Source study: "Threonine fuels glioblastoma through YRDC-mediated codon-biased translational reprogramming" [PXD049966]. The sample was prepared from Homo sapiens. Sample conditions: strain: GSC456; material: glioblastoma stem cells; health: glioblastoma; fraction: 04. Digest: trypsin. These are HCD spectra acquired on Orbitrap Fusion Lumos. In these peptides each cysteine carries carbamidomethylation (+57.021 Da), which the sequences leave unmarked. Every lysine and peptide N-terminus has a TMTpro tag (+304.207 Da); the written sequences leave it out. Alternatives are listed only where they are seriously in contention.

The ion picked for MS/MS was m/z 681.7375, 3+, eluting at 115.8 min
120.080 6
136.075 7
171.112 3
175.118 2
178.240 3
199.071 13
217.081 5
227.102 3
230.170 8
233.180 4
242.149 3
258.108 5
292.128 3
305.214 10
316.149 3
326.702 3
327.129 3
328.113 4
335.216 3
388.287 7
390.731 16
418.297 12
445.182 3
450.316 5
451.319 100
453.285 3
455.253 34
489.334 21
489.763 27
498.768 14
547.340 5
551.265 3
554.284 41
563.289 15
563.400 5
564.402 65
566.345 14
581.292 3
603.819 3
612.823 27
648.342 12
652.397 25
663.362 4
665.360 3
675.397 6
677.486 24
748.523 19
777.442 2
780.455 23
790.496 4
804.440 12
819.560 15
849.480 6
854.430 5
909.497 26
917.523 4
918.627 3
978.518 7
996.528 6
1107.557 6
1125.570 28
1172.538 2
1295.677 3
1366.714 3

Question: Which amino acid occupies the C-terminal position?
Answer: Lysine, i.e. K.

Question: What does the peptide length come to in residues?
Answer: The peptide is 13 residues long.

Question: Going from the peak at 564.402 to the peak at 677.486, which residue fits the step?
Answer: Spacing 113.084 -> leucine or isoleucine (L/I), residue mass 113.084.

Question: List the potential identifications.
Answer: LAYQESEVAALLK
Confidence in the match: secure, 99%

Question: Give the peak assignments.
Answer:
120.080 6 ?
136.075 7 Imm-Y
171.112 3 internal-VA
175.118 2 ?
178.240 3 ?
199.071 13 internal-ES-H2O
217.081 5 internal-ES
227.102 3 ?
230.170 8 ?
233.180 4 ?
242.149 3 internal-VAA
258.108 5 internal-QE
292.128 3 internal-YQ
305.214 10 cleaved tag
316.149 3 internal-SEV
326.702 3 ?
327.129 3 ?
328.113 4 ?
335.216 3 ?
388.287 7 ?
390.731 16 ?
418.297 12 b1+
445.182 3 ?
450.316 5 ?
451.319 100 y1+
453.285 3 ?
455.253 34 ?
489.334 21 b2+
489.763 27 ?
498.768 14 ?
547.340 5 ?
551.265 3 ?
554.284 41 ?
563.289 15 ?
563.400 5 ?
564.402 65 y2+
566.345 14 ?
581.292 3 ?
603.819 3 ?
612.823 27 ?
648.342 12 ?
652.397 25 b3+
663.362 4 ?
665.360 3 ?
675.397 6 ?
677.486 24 y3+
748.523 19 y4+
777.442 2 ?
780.455 23 b4+
790.496 4 ?
804.440 12 ?
819.560 15 y5+
849.480 6 ?
854.430 5 ?
909.497 26 b5+
917.523 4 ?
918.627 3 y6+
978.518 7 b6-H2O+
996.528 6 b6+
1107.557 6 b7-H2O+
1125.570 28 b7+
1172.538 2 ?
1295.677 3 b9+
1366.714 3 b10+